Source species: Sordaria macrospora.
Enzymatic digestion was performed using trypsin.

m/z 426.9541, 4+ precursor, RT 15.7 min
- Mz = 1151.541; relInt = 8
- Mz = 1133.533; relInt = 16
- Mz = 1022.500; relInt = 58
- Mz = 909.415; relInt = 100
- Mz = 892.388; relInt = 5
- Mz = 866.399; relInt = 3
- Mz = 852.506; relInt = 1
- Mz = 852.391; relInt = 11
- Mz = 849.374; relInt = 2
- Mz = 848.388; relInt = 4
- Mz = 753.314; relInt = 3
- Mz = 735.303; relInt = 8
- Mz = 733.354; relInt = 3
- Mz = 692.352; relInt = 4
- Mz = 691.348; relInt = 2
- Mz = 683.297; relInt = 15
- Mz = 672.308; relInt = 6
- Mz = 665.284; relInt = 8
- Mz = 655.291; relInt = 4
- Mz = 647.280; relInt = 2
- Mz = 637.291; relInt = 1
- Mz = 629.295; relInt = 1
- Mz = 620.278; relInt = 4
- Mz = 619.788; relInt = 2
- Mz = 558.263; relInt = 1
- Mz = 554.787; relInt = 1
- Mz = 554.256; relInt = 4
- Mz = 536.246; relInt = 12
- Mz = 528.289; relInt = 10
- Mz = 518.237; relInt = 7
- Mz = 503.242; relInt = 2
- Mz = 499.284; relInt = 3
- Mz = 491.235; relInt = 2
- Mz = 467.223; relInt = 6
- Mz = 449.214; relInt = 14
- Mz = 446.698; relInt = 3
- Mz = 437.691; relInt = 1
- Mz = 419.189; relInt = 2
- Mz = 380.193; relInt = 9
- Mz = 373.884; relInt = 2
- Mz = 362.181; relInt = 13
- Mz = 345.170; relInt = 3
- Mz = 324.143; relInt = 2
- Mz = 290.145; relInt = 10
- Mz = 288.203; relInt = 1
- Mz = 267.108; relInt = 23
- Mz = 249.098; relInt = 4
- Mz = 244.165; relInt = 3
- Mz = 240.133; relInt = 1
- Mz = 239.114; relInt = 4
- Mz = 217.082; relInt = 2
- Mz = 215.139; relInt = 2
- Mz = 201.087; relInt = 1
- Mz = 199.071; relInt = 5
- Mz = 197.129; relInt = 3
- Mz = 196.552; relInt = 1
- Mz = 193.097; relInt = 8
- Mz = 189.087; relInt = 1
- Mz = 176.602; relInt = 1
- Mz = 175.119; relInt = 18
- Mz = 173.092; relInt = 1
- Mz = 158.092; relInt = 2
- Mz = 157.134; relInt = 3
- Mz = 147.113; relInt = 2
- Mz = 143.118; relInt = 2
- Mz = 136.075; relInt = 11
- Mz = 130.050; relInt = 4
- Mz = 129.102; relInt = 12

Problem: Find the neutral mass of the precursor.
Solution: Computed: 1703.787 Da. Method: (m/z − 1.00728) × 4.

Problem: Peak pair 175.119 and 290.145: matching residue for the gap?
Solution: A residue mass of 115.027, that of aspartate (D), matches the observed gap of 115.026.

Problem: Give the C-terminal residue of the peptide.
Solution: R, arginine.

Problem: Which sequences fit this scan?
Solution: HELSSELGYNREDR [99%]

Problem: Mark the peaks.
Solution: 136.075 = Imm-Y | 158.092 = y1-NH3+ | 175.119 = y1+ | 189.087 = internal SE-CO | 199.071 = internal SE-H2O | 217.082 = internal SE | 239.114 = a2+ | 249.098 = b2-H2O+ | 267.108 = b2+ | 290.145 = y2+ | 345.170 = y5++ | 362.181 = b3-H2O+ | 380.193 = b3+ | 419.189 = y3+ | 446.698 = y7-NH3++ | 449.214 = b4-H2O+ | 467.223 = b4+ | 491.235 = internal GYNR | 503.242 = y8-NH3++ | 536.246 = b5-H2O+ | 554.256 = b5+ | 558.263 = y4-NH3+ | 619.788 = y10++ | 665.284 = b6-H2O+ | 672.308 = y5-NH3+ | 683.297 = b6+ | 852.391 = y6+ | 892.388 = y7-NH3+ | 909.415 = y7+ | 1022.500 = y8+ | 1133.533 = y9-H2O+ | 1151.541 = y9+